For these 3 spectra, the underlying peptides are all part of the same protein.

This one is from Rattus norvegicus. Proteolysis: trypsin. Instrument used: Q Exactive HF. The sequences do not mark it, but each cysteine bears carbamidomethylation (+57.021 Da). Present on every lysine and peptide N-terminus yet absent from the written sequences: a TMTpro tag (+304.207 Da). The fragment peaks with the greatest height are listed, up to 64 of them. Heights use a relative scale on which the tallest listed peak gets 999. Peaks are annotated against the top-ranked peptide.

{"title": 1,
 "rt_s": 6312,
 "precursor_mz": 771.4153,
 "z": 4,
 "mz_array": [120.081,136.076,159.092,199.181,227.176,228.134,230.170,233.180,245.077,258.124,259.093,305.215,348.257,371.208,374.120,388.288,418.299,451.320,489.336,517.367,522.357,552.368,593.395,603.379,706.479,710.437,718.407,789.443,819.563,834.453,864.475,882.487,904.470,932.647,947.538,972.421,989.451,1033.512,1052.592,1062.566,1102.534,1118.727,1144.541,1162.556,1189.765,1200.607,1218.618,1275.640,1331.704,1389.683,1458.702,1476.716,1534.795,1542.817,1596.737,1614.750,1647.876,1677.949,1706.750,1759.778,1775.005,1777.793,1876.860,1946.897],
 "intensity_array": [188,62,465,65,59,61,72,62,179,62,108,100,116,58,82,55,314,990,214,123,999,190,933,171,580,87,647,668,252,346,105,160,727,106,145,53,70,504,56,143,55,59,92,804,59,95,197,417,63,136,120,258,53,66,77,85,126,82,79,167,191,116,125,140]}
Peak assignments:
451.320,y1 +K
522.357,y2 +A
593.395,y3 +A
706.479,y4 +L
819.563,y5 +I
932.647,y6 +L
1118.727,y7 +W
1189.765,y8 +A
418.299,b1 +L
489.336,b2 +A
603.379,b3 +N
718.407,b4 +D
789.443,b5 +A
904.470,b6 +D
1033.512,b7 +E
1162.556,b8 +E
1275.640,b9 +L
1389.683,b10 +N
1476.716,b11 +S
1144.541,b8-H2O
1458.702,b11-H2O
1706.750,b13-NH3
1777.793,b14-NH3
1876.860,b15-NH3
1946.897,b16-H2O
199.181,internal-LI-CO
227.176,internal-LI
228.134,internal-LN
245.077,internal-DE
258.124,internal-AW
259.093,internal-EE
371.208,internal-AWL
374.120,internal-DEE
159.092,W immonium
305.215,tag ion
Likeliest peptide: LANDADEELNSCSAVAWLILAAK (0.99)

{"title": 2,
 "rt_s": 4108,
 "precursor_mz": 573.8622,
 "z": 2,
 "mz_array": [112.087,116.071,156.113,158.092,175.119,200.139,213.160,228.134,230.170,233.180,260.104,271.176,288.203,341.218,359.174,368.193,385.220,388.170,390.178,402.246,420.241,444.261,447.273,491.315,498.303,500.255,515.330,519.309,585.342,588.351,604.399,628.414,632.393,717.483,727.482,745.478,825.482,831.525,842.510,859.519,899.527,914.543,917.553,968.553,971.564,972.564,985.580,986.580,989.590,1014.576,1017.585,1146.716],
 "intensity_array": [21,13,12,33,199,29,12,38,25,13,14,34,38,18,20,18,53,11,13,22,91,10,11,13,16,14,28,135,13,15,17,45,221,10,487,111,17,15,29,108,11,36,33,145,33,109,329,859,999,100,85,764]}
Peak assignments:
175.119,y1 +R
288.203,y2 +L
402.246,y3 +N
515.330,y4 +L
628.414,y5 +L
727.482,y6 +V
420.241,b1 +D
519.309,b2 +V
632.393,b3 +L
745.478,b4 +L
859.519,b5 +N
158.092,y1-NH3
271.176,y2-NH3
385.220,y3-NH3
498.303,y4-NH3
491.315,a2
604.399,a3
717.483,a4
831.525,a5
1146.716,precursor
341.218,internal-LLN
112.087,R-NH3 immonium
Likeliest peptide: DVLLNLR (0.99)

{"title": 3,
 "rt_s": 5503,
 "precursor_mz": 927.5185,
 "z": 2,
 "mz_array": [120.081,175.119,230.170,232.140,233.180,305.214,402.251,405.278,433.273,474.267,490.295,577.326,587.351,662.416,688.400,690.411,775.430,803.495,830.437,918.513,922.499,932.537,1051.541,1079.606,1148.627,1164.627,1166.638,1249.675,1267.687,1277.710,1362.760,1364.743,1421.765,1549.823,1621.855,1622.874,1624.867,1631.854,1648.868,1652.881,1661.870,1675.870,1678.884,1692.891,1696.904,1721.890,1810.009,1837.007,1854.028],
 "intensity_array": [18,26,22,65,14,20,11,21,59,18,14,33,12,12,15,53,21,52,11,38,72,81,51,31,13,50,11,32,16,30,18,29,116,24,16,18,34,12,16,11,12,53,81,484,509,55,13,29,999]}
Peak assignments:
175.119,y1 +R
232.140,y2 +G
474.267,y4 +LE
587.351,y5 +I
688.400,y6 +T
775.430,y7 +S
922.499,y8 +F
1051.541,y9 +E
1164.627,y10 +I
1277.710,y11 +L
1364.743,y12 +S
1421.765,y13 +G
433.273,b1 +Q
490.295,b2 +G
577.326,b3 +S
690.411,b4 +L
803.495,b5 +I
932.537,b6 +E
1079.606,b7 +F
1166.638,b8 +S
1267.687,b9 +T
1148.627,b8-H2O
1249.675,b9-H2O
1362.760,b10-H2O
405.278,a1
662.416,a4
918.513,precursor-H2O²⁺
1854.028,precursor
120.081,F immonium
305.214,tag ion
Likeliest peptide: QGSLIEFSTILEGR (0.99)

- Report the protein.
  Wolframin ER transmembrane glycoprotein (Wfs1, E9PT53).

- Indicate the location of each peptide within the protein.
  LANDADEELNSCSAVAWLILAAK (167-189), DVLLNLR (865-871), QGSLIEFSTILEGR (872-885).

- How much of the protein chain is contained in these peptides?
  Residue count: 44 covered of 943 total (5%).